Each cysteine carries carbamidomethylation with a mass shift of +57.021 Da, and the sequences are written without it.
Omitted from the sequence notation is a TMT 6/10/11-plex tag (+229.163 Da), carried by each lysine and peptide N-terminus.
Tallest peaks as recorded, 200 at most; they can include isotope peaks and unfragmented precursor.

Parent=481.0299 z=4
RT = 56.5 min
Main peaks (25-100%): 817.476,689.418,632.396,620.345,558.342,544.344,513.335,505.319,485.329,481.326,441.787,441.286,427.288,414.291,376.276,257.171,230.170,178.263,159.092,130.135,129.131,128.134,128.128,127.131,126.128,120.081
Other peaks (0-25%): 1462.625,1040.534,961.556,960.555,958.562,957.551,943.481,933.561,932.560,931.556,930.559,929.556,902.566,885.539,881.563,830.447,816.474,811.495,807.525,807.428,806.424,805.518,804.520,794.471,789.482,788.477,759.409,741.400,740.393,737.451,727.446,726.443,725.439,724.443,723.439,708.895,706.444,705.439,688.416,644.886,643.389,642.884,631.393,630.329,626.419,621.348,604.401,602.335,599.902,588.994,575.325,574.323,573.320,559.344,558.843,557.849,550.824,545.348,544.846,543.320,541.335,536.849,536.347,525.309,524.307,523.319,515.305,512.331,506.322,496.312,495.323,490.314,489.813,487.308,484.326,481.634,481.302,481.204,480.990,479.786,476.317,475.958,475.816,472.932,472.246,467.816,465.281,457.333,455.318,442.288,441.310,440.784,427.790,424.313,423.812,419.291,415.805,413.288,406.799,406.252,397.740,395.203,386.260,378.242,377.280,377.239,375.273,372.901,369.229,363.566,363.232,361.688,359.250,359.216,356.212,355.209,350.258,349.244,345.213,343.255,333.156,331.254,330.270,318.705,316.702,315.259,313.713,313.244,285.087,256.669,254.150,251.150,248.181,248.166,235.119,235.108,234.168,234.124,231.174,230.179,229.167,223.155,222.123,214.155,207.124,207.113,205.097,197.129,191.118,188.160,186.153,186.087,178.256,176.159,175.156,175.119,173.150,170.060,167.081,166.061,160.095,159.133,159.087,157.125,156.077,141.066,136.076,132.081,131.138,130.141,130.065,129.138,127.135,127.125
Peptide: FFKPHWDEK (very strong)
Mods: only the fixed ones
Calculated monoisotopic mass: 1920.0866 Da
Share of listed intensity explained: 47%
Bonds covered: 8 of 8
Neutral mass: 1920.090 Da
Termini: one end was not made by the enzyme
Stretches of unproven order: none
Fragment assignments: 120.081 = Imm-F; 126.128 = reporter; 127.125 = reporter; 127.131 = reporter; 127.135 = reporter; 128.128 = reporter; 128.134 = reporter; 129.131 = reporter; 129.138 = reporter; 130.135 = reporter; 130.141 = reporter; 131.138 = reporter; 159.092 = Imm-W; 160.095 = Imm-W isotope; 230.170 = whole tag; 231.174 = whole tag isotope; 349.244 = a1+; 359.250 = y1-NH3+; 376.276 = y1+; 377.239 = b1+; 377.280 = y1+ isotope; 378.242 = b1+ isotope; 395.203 = y4-NH3++; 441.286 = b3++; 441.787 = b3++ isotope; 442.288 = b3++ 2nd isotope; 472.246 = y5++; 472.932 = b7+++; 487.308 = y2-H2O+; 489.813 = b4++; 490.314 = b4++ isotope; 496.312 = a2+; 505.319 = y2+; 506.322 = y2+ isotope; 524.307 = b2+; 525.309 = b2+ isotope; 558.342 = b5++; 558.843 = b5++ isotope; 559.344 = b5++ 2nd isotope; 602.335 = y3-H2O+; 620.345 = y3+; 621.348 = y3+ isotope; 708.895 = b7++; 806.424 = y4+; 807.428 = y4+ isotope; 881.563 = b3+; 943.481 = y5+; 1040.534 = y6+

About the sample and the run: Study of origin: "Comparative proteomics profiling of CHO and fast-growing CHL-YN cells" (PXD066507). Organism of origin: Cricetulus griseus. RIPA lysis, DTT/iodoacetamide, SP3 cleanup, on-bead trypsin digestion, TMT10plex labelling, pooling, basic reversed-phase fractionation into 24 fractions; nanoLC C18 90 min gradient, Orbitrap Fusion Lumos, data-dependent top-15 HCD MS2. Experimental condition: tmt channels: CHO-K1-IgG cells, CHL-YN-IgG cells, lung tissue (triplicates); fraction: 23. The protease used was trypsin. Instrument: Orbitrap Fusion Lumos (fragmentation by HCD).